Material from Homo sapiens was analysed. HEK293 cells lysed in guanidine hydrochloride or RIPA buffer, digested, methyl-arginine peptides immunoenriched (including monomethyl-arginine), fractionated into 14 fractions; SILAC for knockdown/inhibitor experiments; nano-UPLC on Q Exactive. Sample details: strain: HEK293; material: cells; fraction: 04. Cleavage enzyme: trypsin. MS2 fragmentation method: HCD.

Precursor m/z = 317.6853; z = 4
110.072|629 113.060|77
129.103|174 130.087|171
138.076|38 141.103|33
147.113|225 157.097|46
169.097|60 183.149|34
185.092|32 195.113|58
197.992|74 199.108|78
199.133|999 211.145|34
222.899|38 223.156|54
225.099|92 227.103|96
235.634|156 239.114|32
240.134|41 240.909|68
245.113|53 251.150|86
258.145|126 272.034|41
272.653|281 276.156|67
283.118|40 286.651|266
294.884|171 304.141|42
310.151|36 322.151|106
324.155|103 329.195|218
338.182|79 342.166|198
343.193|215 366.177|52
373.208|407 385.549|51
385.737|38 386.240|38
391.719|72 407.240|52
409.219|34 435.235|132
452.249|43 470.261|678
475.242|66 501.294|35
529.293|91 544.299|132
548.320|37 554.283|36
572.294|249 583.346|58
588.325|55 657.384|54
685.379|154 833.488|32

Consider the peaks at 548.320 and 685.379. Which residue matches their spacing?
Spacing 137.059 -> histidine (H), residue mass 137.059.

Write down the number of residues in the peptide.
11 residues long.

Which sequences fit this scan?
LPSHLHLPPEK
Match confidence: 99%

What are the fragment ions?
470.261	y4
110.072	imm H
373.208	y3
572.294	int(PSHLH)
147.113	y1
343.193	b6^2
129.103	y1-H2O
130.087	y1-NH3
235.634	y4^2
685.379	b6
435.235	b4
258.145	y2-H2O
322.151	int(PSH)
324.155	int(PPE)
227.103	int(PE)
225.099	int(SH)
529.293	y9^2
251.150	int(HL)
338.182	int(SHL)
199.108	int(PE-CO)
276.156	y2
475.242	int(SHLH)
583.346	y5
195.113	int(PP)
657.384	a6
223.156	int(HL-CO)
407.240	a4
385.549	y10^3
157.097	int(PS-CO)
452.249	y4-H2O
304.141	int(PSH-H2O)
548.320	b5
501.294	int(HLHL)
211.145	b2
183.149	a2
833.488	y7
185.092	int(PS)

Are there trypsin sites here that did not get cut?
The peptide contains none.

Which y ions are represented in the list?
y1, y2, y3, y4, y5, y7, y9 and y10.

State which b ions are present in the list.
b2, b4, b5 and b6.